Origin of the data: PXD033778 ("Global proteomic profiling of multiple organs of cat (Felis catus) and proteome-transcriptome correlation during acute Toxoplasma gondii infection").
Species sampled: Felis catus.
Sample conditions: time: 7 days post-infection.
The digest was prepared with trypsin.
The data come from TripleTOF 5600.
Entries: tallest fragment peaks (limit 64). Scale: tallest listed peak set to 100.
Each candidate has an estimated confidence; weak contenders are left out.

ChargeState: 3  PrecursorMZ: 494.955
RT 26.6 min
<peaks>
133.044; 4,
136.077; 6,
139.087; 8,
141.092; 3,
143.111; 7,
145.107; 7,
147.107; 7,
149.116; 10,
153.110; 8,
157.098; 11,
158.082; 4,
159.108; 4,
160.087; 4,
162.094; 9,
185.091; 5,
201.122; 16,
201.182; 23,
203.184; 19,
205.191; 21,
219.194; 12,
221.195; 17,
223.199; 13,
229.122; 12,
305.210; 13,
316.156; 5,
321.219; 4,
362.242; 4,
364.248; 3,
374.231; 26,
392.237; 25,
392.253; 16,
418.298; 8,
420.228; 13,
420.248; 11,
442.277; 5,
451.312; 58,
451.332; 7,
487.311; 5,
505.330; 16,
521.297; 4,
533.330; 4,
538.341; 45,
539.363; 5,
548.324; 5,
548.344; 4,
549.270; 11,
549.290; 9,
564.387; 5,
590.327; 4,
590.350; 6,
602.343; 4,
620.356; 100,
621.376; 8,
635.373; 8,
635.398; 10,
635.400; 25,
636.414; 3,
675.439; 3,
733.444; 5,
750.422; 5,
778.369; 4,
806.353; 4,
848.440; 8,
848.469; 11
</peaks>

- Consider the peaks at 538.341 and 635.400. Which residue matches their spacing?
  The spacing comes out at 97.059. That corresponds to proline (P), residue mass 97.053.

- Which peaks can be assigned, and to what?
  451.312 y(1), 538.341 y(2), 635.400 y(3), 750.422 y(4), 392.237 b(1), 505.330 b(2), 620.356 b(3), 733.444 b(4), 848.469 b(5), 487.311 b(2)-H2O, 602.343 b(3)-H2O, 364.248 a(1), 157.098 int(PS-CO), 185.091 int(PS), 305.210 intact tag

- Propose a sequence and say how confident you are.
  (itraq8)-SLDLDPSK(itraq8) [99%]

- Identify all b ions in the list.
  b1, b2, b3, b4 and b5.

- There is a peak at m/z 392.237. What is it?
  m/z 392.237 is identified as b(1), representing the first residue (S), charge 1+.